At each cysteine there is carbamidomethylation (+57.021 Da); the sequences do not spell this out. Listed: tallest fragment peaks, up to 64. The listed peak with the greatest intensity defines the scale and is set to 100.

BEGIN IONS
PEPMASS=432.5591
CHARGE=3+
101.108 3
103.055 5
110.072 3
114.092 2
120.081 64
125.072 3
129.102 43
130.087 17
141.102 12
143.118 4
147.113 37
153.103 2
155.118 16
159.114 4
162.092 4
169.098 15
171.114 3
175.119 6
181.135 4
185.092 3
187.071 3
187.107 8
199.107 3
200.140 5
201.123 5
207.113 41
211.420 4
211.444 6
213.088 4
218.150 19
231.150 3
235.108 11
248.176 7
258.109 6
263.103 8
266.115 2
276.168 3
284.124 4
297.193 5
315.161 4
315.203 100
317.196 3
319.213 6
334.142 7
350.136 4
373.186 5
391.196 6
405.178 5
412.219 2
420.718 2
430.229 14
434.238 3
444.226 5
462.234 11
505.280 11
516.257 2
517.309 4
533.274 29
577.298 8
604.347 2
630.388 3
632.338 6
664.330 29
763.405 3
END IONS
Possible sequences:
1. KFDAAVSFDPAK [very strong]
Mods: none; Calculated mass: 1294.6558 Da; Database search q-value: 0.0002; Protein match: Polyisoprenoid-binding protein (H16_A3122, Q0K724); Location: 54-65; Precursor neutral mass: 1294.655 Da
Fragment matches:
a1	101.11
imm(F)	120.08
y1-H2O	129.10
y1-NH3	130.09
internal-PA-CO	141.10
internal-AV-CO	143.12
y1	147.11
internal-VS-CO	159.11
internal-PA	169.10
internal-AV	171.11
internal-DP-CO	185.09
internal-DA	187.07
internal-VS	187.11
y2-H2O	200.14
y2-NH3	201.12
internal-SF-CO	207.11
internal-DP	213.09
y2	218.15
internal-SF	235.11
a2	248.18
internal-DAA	258.11
internal-FD	263.10
b2	276.17
internal-DPA	284.12
y3-H2O	297.19
y3	315.20
internal-FDA	334.14
internal-SFD	350.14
b3-H2O	373.19
b3	391.20
internal-FDAA	405.18
y4-H2O	412.22
y4	430.23
a4	434.24
b4-H2O	444.23
b4	462.23
a5	505.28
b5	533.27
y5	577.30
a6	604.35
b6	632.34
y6	664.33
y7	763.41

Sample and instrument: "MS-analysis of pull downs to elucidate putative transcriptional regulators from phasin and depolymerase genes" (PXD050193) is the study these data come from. Species: Cupriavidus necator H16. Recorded for this sample: strain: Re2058/pCB113 (derived from H16); material: promoter pull-down eluate from crude protein extract; medium: mineral salts medium with canola oil and urea; treatment: promoter DNA pull-down. The protein sample was treated with trypsin for digestion. The experiment used Q Exactive HF as its mass spectrometer. These are deconvoluted peaks, so an ion of higher charge, the precursor included, can appear at its 1+ m/z.